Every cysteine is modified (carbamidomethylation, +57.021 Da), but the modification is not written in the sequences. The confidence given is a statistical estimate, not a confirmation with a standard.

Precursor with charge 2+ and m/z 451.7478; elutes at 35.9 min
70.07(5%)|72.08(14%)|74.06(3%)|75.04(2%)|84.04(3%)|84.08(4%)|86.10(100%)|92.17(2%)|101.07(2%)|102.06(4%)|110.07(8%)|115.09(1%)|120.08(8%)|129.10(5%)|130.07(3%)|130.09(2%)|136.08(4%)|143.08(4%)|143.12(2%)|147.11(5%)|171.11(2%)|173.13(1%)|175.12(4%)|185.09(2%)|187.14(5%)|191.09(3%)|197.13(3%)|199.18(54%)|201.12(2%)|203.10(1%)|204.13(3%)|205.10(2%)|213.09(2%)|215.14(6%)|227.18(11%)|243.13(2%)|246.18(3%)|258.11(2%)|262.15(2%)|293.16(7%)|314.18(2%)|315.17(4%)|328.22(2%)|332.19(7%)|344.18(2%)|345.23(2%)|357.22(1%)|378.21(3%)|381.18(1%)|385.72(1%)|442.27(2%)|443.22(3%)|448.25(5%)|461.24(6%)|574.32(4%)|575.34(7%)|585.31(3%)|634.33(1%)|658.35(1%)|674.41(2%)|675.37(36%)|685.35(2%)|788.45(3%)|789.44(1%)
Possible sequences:
#1 SLQIEGQK [highly likely]
PTMs: none
Elemental formula: C38H67N11O14
Precursor mass error: -6.5 ppm
Intensity explained: 39%
Protein match: Rho GTPase-activating protein 20 (Arhgap20, Q6IFT4)
Measured neutral mass: 901.481 Da
Residues whose order the peaks leave open: S1-L2, G6-Q7
Fragment ions:
86.10  immonium L/I
332.19  y3
461.24  y4
147.11  y1
129.10  y1-H2O
574.32  y5
315.17  y3-NH3
84.08  immonium K-NH3
102.06  immonium E
443.22  y4-H2O
84.04  immonium E-H2O
201.12  b2
130.09  y1-NH3
314.18  y3-H2O
101.07  immonium Q
442.27  b4
685.35  y6-NH3
173.13  a2

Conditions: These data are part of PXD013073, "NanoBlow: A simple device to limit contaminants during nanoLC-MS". The sample derives from Mus musculus. Sample conditions: material: brain tryptic digest; dose: 100 ng peptide injected. Digestion was done with trypsin. Peptides were fragmented with HCD and the spectra were recorded on Q Exactive.